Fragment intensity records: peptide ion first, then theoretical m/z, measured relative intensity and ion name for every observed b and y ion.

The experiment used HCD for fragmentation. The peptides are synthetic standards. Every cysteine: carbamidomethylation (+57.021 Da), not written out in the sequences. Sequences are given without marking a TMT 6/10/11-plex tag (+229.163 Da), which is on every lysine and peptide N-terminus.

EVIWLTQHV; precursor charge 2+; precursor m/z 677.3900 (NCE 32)
{255.145, 100} y2
{359.213, 9} b1
{383.204, 10} y3
{458.281, 20} b2
{484.251, 13} y4
{571.365, 53} b3
{757.445, 49} b4
{870.529, 41} b5
{971.576, 29} b6
{1099.635, 39} b7

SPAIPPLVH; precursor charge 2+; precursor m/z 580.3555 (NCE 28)
{156.077, 53} y1
{255.145, 14} y2
{317.202, 6} b1
{465.282, 3} y4
{485.292, 9} b3
{562.335, 27} y5
{598.376, 100} b4
{695.429, 3} b5
{843.509, 2} y8
{905.566, 19} b7
{1004.634, 27} b8

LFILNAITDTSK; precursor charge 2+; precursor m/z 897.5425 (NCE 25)
{343.254, 59} b1
{376.276, 32} y1
{463.308, 19} y2
{490.323, 45} b2
{564.355, 100} y3
{603.407, 69} b3
{679.382, 19} y4
{716.491, 54} b4
{780.430, 67} y5
{830.534, 38} b5
{893.514, 37} y6
{901.571, 41} b6
{964.551, 29} y7
{1014.655, 41} b7
{1078.594, 55} y8
{1115.703, 13} b8
{1191.678, 59} y9
{1230.729, 69} b9
{1304.762, 24} y10
{1331.777, 7} b10
{1418.809, 8} b11
{1451.831, 37} y11

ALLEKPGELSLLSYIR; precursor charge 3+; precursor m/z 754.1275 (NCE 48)
{175.119, 57} y1
{288.203, 8} y2
{301.207, 100} b1
{414.291, 74} b2
{451.266, 6} y3
{507.342, 23} b5^2
{527.375, 34} b3
{538.298, 9} y4
{584.379, 7} b7^2
{648.900, 27} b8^2
{651.382, 6} y5
{656.418, 34} b4
{705.442, 9} b9^2
{748.958, 11} b10^2
{764.466, 4} y6
{851.499, 6} y7
{964.583, 8} y8
{1013.676, 2} b5
{1150.647, 3} y10
{1247.699, 18} y11

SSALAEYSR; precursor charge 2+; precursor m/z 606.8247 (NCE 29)
{175.119, 32} y1
{262.151, 3} y2
{317.202, 16} b1
{404.234, 8} b2
{425.214, 63} y3
{475.271, 13} b3
{554.257, 5} y4
{588.355, 32} b4
{625.294, 10} y5
{659.393, 32} b5
{738.378, 7} y6
{788.435, 100} b6
{809.415, 10} y7
{896.447, 20} y8
{951.498, 27} b7
{1038.531, 19} b8

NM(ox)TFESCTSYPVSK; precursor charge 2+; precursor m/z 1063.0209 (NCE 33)
{344.213, 17} b1
{376.276, 29} y1
{463.308, 39} y2
{491.249, 6} b2
{562.376, 2} y3
{592.296, 5} b3
{659.429, 100} y4
{739.365, 4} b4
{822.492, 17} y5
{868.407, 9} b5
{891.418, 7} y13^2
{909.524, 15} y6
{955.439, 4} b6
{1010.572, 10} y7
{1115.470, 2} b7
{1170.603, 5} y8
{1216.518, 2} b8
{1257.635, 11} y9
{1303.550, 4} b9
{1386.677, 5} y10
{1466.613, 6} b10
{1533.746, 5} y11
{1634.793, 2} y12

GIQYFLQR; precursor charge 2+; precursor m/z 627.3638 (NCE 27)
{175.119, 100} y1
{287.192, 22} b1
{303.178, 9} y2
{400.276, 21} b2
{416.262, 9} y3
{528.334, 32} b3
{563.330, 5} y4
{691.398, 31} b4
{726.393, 5} y5
{838.466, 22} b5
{854.452, 6} y6
{951.550, 11} b6
{1079.609, 6} b7

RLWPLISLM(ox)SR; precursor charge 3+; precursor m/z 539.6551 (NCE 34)
{175.119, 50} y1
{343.221, 50} b3^2
{391.747, 50} b4^2
{448.289, 100} b5^2
{504.831, 75} b6^2
{548.347, 75} b7^2
{604.889, 50} b8^2
{609.302, 75} y5
{722.387, 50} y6

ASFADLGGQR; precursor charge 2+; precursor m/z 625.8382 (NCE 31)
{175.119, 16} y1
{301.207, 13} b1
{360.199, 1} y3
{388.239, 7} b2
{417.220, 3} y4
{530.305, 93} y5
{535.308, 7} b3
{606.345, 9} b4
{645.331, 4} y6
{716.369, 6} y7
{721.372, 100} b5
{834.456, 12} b6
{863.437, 6} y8
{891.477, 12} b7
{948.499, 8} b8
{950.469, 17} y9
{1076.557, 9} b9